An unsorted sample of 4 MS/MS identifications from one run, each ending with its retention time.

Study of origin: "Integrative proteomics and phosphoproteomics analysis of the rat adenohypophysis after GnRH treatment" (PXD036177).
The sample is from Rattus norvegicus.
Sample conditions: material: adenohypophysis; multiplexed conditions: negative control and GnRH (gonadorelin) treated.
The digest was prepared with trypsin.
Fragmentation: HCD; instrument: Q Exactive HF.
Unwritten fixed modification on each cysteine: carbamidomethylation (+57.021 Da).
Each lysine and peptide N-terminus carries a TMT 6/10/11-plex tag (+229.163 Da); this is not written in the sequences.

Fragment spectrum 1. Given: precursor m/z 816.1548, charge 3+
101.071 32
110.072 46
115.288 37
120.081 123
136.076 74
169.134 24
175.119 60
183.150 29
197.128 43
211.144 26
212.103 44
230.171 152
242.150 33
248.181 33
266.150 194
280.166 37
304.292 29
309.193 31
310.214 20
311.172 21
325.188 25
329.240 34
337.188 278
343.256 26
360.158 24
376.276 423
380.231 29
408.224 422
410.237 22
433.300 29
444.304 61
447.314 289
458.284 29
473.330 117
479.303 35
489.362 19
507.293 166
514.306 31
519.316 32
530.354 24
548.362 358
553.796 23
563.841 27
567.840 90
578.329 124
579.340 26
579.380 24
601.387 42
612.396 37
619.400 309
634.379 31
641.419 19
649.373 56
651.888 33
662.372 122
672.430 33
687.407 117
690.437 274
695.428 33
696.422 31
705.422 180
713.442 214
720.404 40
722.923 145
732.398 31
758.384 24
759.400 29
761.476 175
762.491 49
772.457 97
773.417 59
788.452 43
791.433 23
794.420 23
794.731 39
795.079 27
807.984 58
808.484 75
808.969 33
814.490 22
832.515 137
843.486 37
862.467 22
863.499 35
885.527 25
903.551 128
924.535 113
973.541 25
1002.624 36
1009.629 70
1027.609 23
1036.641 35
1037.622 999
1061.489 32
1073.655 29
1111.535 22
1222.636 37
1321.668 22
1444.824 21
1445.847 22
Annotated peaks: y1 (376.276), y2 (447.314), y3 (548.362), y4 (619.400), y5 (690.437), y6 (761.476), y7 (832.515), y8 (903.551), y9 (1002.624), y10 (1073.655), y14^2+ (705.422), b1 (343.256), b2 (444.304), b4 (612.396), b5 (713.442), b8 (924.535), b9 (1037.622), y3-H2O (530.354), y4-H2O (601.387), y5-H2O (672.430), y11-H2O^2+ (563.841), y14-H2O^2+ (696.422), b5-H2O (695.428), a9 (1009.629), int. LP-CO (183.150), int. LP (211.144), int. PGG (212.103), int. AAV (242.150), int. PPA (266.150), int. PAAA (311.172), int. PGGL (325.188), int. PPAA (337.188), int. PPAAA (408.224), int. PPAAAV (507.293), whole tag (230.171)
Suggested sequence: LTPATPGGLPPAAAVAAAAATAK
Certainty: secure
Eluted at 49.3 min

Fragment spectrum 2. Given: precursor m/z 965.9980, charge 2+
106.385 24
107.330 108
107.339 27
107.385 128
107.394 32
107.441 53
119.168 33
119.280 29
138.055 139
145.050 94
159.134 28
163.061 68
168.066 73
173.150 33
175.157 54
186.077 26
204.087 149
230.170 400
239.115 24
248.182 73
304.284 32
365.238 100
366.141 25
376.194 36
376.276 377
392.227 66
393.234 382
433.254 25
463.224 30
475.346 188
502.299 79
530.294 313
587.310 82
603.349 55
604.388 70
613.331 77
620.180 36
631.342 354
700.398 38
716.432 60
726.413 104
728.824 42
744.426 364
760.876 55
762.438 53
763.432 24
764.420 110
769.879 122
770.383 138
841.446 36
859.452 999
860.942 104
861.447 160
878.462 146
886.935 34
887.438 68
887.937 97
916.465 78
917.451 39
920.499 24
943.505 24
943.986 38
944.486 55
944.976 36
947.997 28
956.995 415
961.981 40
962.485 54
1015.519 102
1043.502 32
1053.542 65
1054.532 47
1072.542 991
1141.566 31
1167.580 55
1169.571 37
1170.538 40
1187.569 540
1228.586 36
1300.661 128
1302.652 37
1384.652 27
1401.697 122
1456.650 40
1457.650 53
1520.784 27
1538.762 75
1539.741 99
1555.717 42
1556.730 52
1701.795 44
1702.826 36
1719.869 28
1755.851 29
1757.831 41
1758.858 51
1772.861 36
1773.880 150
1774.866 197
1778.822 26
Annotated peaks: y1 (376.276), y2 (475.346), y3 (604.388), y4 (764.420), y5 (878.462), y6 (1015.519), y7 (1072.542), y8 (1187.569), y9 (1300.661), y10 (1401.697), y11 (1538.762), y11^2+ (769.879), b1 (393.234), b2 (530.294), b3 (631.342), b4 (744.426), b5 (859.452), b6 (916.465), b7 (1053.542), b8 (1167.580), b10 (1456.650), b10^2+ (728.824), b11 (1555.717), y7-H2O (1054.532), y8-H2O (1169.571), y8-NH3 (1170.538), y11-H2O^2+ (760.876), b3-H2O (613.331), b4-H2O (726.413), b5-H2O (841.446), a1 (365.238), a2 (502.299), a3 (603.349), a4 (716.432), p-H2O^2+ (956.995), int. HT (239.115), whole tag (230.170), y11^2+ isotope (770.383), b10 isotope (1457.650), b11 isotope (1556.730)
Suggested sequence: YHTIN(deam)GHNCEVK
Certainty: secure
Eluted at 17.9 min

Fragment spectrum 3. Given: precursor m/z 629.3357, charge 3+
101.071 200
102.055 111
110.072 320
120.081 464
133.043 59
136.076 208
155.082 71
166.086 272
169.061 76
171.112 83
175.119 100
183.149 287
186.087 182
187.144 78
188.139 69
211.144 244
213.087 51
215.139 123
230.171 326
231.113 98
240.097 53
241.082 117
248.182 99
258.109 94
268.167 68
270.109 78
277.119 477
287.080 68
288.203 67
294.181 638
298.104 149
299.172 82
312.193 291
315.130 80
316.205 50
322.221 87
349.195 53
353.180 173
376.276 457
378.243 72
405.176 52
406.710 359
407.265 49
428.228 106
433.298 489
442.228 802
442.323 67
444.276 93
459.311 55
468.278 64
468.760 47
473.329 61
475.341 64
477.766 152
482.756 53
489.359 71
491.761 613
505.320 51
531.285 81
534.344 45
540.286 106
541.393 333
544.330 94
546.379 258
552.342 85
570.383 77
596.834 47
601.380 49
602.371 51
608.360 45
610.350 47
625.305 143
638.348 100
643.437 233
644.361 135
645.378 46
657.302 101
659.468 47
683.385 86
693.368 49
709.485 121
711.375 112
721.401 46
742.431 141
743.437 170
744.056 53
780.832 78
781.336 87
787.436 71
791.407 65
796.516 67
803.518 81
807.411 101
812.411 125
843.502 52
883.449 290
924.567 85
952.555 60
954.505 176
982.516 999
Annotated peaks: y1 (166.086), b2 (468.278), b4^2+ (349.195), b5 (812.411), b5^2+ (406.710), b6 (883.449), b6^2+ (442.228), b7 (982.516), b7^2+ (491.761), b8^2+ (540.286), b9^2+ (596.834), y2-H2O (277.119), y3-H2O (405.176), b7-H2O^2+ (482.756), b8-H2O^2+ (531.285), b10-H2O^2+ (638.348), b13-H2O^2+ (787.436), int. AVP (268.167), int. PLT-H2O (294.181), int. LGQ (299.172), int. PLT (312.193), int. QDA (315.130), Q immonium (101.071), E immonium (102.055), H immonium (110.072), F immonium (120.081), whole tag (230.171)
Suggested sequence: THTQDAVPLTLGQEF
Certainty: secure
Eluted at 45.7 min

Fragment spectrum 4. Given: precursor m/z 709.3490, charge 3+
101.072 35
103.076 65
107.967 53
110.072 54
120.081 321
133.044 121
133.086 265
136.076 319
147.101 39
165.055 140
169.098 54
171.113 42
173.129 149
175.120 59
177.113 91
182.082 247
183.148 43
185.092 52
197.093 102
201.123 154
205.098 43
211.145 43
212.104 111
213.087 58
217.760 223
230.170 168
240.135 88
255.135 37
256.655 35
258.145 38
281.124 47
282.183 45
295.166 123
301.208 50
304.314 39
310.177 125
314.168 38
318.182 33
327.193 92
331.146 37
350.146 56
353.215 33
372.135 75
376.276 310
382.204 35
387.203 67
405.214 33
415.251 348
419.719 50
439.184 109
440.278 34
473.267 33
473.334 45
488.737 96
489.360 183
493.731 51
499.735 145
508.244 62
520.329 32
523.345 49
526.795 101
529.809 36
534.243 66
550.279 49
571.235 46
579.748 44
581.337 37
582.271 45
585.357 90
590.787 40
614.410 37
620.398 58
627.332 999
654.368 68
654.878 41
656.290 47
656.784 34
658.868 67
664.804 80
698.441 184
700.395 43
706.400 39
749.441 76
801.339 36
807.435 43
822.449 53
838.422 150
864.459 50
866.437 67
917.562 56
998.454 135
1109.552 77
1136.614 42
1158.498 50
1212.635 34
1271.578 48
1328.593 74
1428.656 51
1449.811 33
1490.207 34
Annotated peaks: y1 (182.082), y2 (295.166), b1 (301.208), b2 (415.251), b4 (627.332), b6 (838.422), b7 (998.454), b8 (1158.498), b9 (1271.578), b10 (1328.593), int. GLS-H2O (240.135), int. GLS (258.145), int. FGL (318.182), int. CLG (331.146), int. PNC (372.135), int. FGLS (405.214), F immonium (120.081), C(cam) immonium (133.044), Y immonium (136.076), whole tag (230.170)
Suggested sequence: ANPDPNCCLGVFGLSLY
Certainty: secure
Eluted at 55.2 min